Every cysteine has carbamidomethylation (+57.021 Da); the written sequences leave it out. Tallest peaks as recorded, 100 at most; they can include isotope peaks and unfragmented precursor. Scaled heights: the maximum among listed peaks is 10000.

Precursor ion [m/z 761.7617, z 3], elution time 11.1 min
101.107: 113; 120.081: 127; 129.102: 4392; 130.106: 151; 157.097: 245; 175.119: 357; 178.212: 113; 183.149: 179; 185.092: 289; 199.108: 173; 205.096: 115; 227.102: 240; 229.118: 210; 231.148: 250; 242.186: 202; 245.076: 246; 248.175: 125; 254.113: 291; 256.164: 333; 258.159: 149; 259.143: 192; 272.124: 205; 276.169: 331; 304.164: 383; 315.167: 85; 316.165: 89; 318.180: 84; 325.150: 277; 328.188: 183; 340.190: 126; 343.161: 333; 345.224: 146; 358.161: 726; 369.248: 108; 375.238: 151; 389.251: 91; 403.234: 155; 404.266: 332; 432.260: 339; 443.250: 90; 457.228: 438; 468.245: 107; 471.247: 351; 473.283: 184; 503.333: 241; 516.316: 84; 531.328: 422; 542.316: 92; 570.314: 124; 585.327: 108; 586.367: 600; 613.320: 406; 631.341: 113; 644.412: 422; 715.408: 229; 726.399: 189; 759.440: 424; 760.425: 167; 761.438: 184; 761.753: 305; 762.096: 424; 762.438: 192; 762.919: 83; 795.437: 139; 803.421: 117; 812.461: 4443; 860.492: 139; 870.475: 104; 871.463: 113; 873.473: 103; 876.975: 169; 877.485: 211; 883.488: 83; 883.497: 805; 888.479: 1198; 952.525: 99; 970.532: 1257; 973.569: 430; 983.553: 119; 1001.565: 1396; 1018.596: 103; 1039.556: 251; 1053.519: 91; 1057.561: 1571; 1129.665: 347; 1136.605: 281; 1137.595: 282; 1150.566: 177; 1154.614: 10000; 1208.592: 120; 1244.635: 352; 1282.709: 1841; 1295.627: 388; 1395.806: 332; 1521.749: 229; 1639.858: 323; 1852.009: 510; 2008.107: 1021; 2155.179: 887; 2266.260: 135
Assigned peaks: 175.119 = y1 +R, 345.224 = y3 +AV, 473.283 = y4 +Q, 586.367 = y5 +L, 715.408 = y6 +E, 812.461 = y7 +P, 883.497 = y8 +A, 970.532 = y9 +S, 1057.561 = y10 +S, 1154.614 = y11 +P, 1282.709 = y12 +K, 1639.858 = y15 +DEI, 876.975 = y16^2 +L, 1852.009 = y17 +V, 2008.107 = y19 +GV, 2155.179 = y20 +F, 276.169 = b2 +KF, 432.260 = b4 +GV, 531.328 = b5 +V, 644.412 = b6 +L, 759.440 = b7 +D, 888.479 = b8 +E, 1001.565 = b9 +I, 1129.665 = b10 +K, 795.437 = y7-NH3, 952.525 = y9-H2O, 1039.556 = y10-H2O, 1136.605 = y11-H2O, 1137.595 = y11-NH3, 258.159 = b2-H2O, 259.143 = b2-NH3, 316.165 = b3-NH3, 870.475 = b8-H2O, 983.553 = b9-H2O, 101.107 = a1, 248.175 = a2, 404.266 = a4, 503.333 = a5, 973.569 = a9, 129.102 = int GV-CO, 157.097 = int GV, 185.092 = int PS, 199.108 = int PE-CO, 205.096 = int FG, 227.102 = int PE, 229.118 = int LD, 242.186 = int IK, 245.076 = int DE, 254.113 = int PSS-H2O, 256.164 = int GVV, 272.124 = int PSS, 304.164 = int FGV, 328.188 = int VLD, 343.161 = int PSSA, 358.161 = int LDE, 369.248 = int GVVL, 403.234 = int FGVV, 457.228 = int VLDE, 468.245 = int PELQ, 471.247 = int LDEI, 120.081 = imm F, 130.106 = int GV-CO 13C
Matches:
1. KFGVVLDEIKPSSAPELQAVR (confidence 0.99)
Chemical formula: C103H171N27O31 | Monoisotopic mass: 2282.2634 Da | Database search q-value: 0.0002

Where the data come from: Sample conditions: material: cells. Protease used: trypsin. Which instrument? Orbitrap Fusion Lumos.